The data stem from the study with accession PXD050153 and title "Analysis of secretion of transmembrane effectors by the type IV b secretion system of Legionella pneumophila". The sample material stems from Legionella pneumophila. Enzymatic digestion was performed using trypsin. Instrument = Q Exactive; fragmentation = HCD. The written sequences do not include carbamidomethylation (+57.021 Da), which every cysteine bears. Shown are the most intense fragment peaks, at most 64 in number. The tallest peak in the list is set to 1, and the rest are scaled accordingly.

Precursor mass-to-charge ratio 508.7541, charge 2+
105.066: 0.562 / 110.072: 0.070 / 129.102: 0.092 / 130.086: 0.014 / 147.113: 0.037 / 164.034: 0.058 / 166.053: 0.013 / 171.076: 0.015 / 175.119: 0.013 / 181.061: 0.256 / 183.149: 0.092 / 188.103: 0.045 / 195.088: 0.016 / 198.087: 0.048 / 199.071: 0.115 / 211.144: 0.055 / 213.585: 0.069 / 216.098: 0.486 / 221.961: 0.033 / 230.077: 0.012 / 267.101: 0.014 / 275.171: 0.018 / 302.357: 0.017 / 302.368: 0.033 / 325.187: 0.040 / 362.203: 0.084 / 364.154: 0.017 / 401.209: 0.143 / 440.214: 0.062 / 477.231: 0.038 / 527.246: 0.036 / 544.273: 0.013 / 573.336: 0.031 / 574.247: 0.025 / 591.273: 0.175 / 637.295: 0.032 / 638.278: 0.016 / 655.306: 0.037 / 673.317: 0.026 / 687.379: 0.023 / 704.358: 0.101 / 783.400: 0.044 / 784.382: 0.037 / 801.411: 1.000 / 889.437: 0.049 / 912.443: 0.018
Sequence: SQPLNDSQK (confident)
Modified residues: none
Formula: C41H69N13O17
Calculated monoisotopic mass: 1015.4934 Da
Error: +0.2 ppm
Explained intensity: 69%
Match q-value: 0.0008
Observed mass: 1015.494 Da
Fragment annotation: 801.411 y7, 216.098 b2, 591.273 y5, 401.209 y7(2+), 199.071 b2-NH3, 704.358 y6, 183.149 int. PL-CO, 129.102 y1-H2O, 362.203 y3, 440.214 int. PLND, 211.144 int. PL, 198.087 b2-H2O, 188.103 a2, 783.400 y7-H2O, 325.187 int. PLN, 477.231 y4, 147.113 y1, 784.382 y7-NH3, 655.306 b6, 527.246 int. PLNDS, 637.295 b6-H2O, 574.247 y5-NH3, 275.171 y2, 912.443 y8-NH3, 638.278 b6-NH3, 130.086 y1-NH3, 230.077 int. ND